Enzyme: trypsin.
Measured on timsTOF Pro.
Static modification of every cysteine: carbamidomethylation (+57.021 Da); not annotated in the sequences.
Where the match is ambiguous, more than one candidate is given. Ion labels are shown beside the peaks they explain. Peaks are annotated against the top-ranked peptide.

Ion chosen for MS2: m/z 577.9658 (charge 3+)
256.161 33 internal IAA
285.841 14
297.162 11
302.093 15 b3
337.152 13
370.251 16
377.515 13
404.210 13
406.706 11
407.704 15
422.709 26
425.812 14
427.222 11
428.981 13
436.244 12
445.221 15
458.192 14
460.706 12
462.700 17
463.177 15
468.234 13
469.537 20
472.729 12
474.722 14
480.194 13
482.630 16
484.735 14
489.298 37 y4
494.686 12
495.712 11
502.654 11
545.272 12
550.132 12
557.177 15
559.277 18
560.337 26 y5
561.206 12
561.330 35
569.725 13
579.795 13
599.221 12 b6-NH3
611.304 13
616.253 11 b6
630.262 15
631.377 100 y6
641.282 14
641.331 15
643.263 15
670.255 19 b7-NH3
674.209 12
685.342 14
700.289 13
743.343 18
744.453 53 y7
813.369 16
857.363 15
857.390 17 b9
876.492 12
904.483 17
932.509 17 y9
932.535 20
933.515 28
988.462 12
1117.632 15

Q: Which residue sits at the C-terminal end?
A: K, lysine.

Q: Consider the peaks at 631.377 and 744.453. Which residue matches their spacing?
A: The spacing of 113.076 matches leucine or isoleucine (L/I), whose residue mass is 113.084.

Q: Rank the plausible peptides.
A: GDESNIAIGMIAALTQK, probability 99%

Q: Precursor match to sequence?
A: Theory gives m/z 577.9697; the error is then -6.8 ppm.

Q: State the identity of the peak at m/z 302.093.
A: Peak at m/z 302.093, assigned b3: the first 3 residues (GDE), charge 1+.